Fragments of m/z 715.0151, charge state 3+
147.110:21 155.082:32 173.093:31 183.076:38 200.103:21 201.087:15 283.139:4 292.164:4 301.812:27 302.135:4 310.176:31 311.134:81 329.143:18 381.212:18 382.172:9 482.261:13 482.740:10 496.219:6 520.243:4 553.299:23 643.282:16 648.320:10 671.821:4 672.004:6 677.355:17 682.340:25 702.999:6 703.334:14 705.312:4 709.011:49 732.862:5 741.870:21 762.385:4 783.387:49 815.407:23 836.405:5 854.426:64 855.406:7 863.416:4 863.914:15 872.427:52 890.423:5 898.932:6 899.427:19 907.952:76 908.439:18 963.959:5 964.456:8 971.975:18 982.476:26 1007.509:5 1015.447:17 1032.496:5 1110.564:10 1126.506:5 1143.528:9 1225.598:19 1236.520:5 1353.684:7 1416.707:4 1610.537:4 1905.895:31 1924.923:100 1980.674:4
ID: EAQANFEKDKQATEATAYK
Match probability: 99%
Modifications: none
Molecular formula: C92H143N25O34
Precursor error: +0.3 ppm
Matched intensity: 86%
Bond coverage: 18 of 18
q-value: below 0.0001
From protein: Band 7 domain-containing protein (SMACR_07504, A0A8S8ZGI3)
Protein positions: 361-379
Assigned peaks:
147.110 y1
310.176 y2
381.212 y3
482.261 y4
553.299 y5
682.340 y6
783.387 y7
854.426 y8
982.476 y9
1110.564 y10
1225.598 y11
1353.684 y12
677.355 y12(2+)
741.870 y13(2+)
815.407 y14(2+)
872.427 y15(2+)
907.952 y16(2+)
971.975 y17(2+)
648.320 y17(3+)
1007.509 y18(2+)
672.004 y18(3+)
201.087 b2
329.143 b3
292.164 y2-H2O
836.405 y8-H2O
964.456 y9-H2O
482.740 y9-H2O(2+)
732.862 y13-H2O(2+)
863.416 y15-H2O(2+)
863.914 y15-NH3(2+)
898.932 y16-H2O(2+)
899.427 y16-NH3(2+)
1924.923 y17-H2O
183.076 b2-H2O
311.134 b3-H2O
382.172 b4-H2O
496.219 b5-H2O
643.282 b6-H2O
1015.447 b9-H2O
1143.528 b10-H2O
671.821 b12-H2O(2+)
908.439 b17-H2O(2+)
173.093 a2
709.011 prec-H2O(3+)
200.103 internal AQ
302.135 internal ATE
520.243 internal FEKD

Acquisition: The biological source of the sample is Sordaria macrospora. Conditions of this sample: strain: R19027 (wild type); genotype: wild type; genome: PRJNA391581; material: mycelium; time: 7 days; medium: BMM liquid medium; method: trypsin digestion, pH 8. Protease for the digest: trypsin.